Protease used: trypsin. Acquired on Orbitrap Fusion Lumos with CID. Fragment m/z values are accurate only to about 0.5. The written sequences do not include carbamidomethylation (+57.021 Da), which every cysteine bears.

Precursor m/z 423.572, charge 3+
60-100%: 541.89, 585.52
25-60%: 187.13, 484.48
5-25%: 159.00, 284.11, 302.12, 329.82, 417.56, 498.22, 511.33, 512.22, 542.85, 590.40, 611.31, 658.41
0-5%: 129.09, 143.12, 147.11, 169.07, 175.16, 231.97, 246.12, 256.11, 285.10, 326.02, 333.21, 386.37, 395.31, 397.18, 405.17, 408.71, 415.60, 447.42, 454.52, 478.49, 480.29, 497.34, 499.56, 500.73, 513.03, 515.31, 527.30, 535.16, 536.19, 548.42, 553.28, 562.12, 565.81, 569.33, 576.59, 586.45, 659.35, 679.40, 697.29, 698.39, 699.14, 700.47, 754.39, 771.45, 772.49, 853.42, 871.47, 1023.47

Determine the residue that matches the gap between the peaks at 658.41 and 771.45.
The difference is 113.04, which corresponds to leucine or isoleucine (L/I), residue mass 113.08.

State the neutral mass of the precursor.
Neutral mass = 3 × (m/z − 1.00728) = 1267.694 Da.

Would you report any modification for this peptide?
The answer is no.

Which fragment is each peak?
{"129.09": "y1-H2O", "147.11": "y1", "159.00": "y3++ or a2", "187.13": "b2", "284.11": "b3-H2O", "302.12": "b3", "329.82": "y6++", "386.37": "y7++", "484.48": "y9++", "498.22": "b5", "511.33": "y5", "541.89": "y10++", "585.52": "y11++", "611.31": "b6", "658.41": "y6", "659.35": "y6 M+1", "754.39": "y7-NH3", "771.45": "y7"}

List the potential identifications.
VSDPVLFGHAVK
Confidence: almost certain

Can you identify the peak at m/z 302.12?
Identity of m/z 302.12: b3 - the first 3 residues (VSD), charge 1+.

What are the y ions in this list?
y1, y5, y6, y7, y9, y10 and y11.

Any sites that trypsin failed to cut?
There are none.

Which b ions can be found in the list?
b2, b3, b5 and b6.